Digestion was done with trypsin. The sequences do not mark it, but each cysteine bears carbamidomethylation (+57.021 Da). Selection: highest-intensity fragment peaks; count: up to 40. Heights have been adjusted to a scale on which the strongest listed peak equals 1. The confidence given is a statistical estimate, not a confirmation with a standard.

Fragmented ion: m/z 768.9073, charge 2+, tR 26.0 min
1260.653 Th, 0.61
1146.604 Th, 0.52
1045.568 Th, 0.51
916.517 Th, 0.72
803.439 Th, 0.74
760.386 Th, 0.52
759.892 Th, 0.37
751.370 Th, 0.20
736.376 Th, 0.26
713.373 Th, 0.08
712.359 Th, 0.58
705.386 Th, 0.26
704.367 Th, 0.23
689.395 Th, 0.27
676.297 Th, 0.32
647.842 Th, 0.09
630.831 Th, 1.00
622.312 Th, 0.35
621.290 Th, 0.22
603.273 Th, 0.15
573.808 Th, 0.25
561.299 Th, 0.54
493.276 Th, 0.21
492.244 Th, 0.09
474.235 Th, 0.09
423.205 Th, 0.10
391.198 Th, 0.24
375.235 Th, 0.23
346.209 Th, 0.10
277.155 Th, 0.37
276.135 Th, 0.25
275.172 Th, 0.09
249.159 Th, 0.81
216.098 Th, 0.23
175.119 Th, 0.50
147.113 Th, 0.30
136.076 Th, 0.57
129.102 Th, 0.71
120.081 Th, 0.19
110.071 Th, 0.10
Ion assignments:
| m/z | ion |
|---|---|
| 175.119 | y(1) |
| 375.235 | y(3) |
| 561.299 | y(5) |
| 689.395 | y(6) |
| 803.439 | y(7) |
| 916.517 | y(8) |
| 1045.568 | y(9) |
| 1146.604 | y(10) |
| 573.808 | y(10)++ |
| 1260.653 | y(11) |
| 630.831 | y(11)++ |
| 712.359 | y(12)++ |
| 277.155 | b(2) |
| 391.198 | b(3) |
| 492.244 | b(4) |
| 621.290 | b(5) |
| 622.312 | y(11)-NH3++ |
| 474.235 | b(4)-H2O |
| 603.273 | b(5)-H2O |
| 249.159 | a(2) |
| 759.892 | parent-H2O++ |
| 760.386 | parent-NH3++ |
| 216.098 | internal NT |
| 136.076 | imm. Y |
Call: LYNTEINKGESIR
Estimated confidence: secure
Lower-ranked matches: none in contention
Modified residues: none
Elemental formula: C66H109N19O23
Mass error: +3.7 ppm
Bond coverage: 10 of 12
Precursor neutral mass: 1535.800 Da
Order not shown by the fragments: G9-E10, S11-I12